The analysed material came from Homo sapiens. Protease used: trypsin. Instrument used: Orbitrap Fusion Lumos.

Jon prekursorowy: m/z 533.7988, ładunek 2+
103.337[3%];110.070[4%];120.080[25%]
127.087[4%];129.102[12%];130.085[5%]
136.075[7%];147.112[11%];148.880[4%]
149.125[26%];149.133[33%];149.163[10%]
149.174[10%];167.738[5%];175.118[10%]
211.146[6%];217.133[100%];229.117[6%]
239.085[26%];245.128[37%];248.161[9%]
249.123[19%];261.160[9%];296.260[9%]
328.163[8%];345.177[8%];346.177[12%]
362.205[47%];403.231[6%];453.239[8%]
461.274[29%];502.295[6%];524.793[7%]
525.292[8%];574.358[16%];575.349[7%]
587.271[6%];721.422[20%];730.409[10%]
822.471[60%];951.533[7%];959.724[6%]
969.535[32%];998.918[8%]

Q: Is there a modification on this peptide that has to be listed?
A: Nope.

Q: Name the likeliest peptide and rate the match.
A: PFTFLVNTK, 99%

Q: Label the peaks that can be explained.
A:
a_2	217.133
y_7	822.471
y_3	362.205
b_2	245.128
y_8	969.535
y_4	461.274
Imm-F	120.080
y_6	721.422
int. FT	249.123
y_5	574.358
y_1-H2O	129.102
b_3	346.177
y_1	147.112
int. FL	261.160
y_2	248.161
precursor-NH3^2	525.292
b_3-H2O	328.163
y_3-NH3	345.177
precursor-H2O^2	524.793
y_8-H2O	951.533
y_7-NH3^2	403.231
y_1-NH3	130.085

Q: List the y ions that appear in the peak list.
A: y1, y2, y3, y4, y5, y6, y7 and y8.

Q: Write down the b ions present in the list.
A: b2 and b3.

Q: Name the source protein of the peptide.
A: Rab effector MyRIP (MYRIP, Q8NFW9), residues 70 to 78.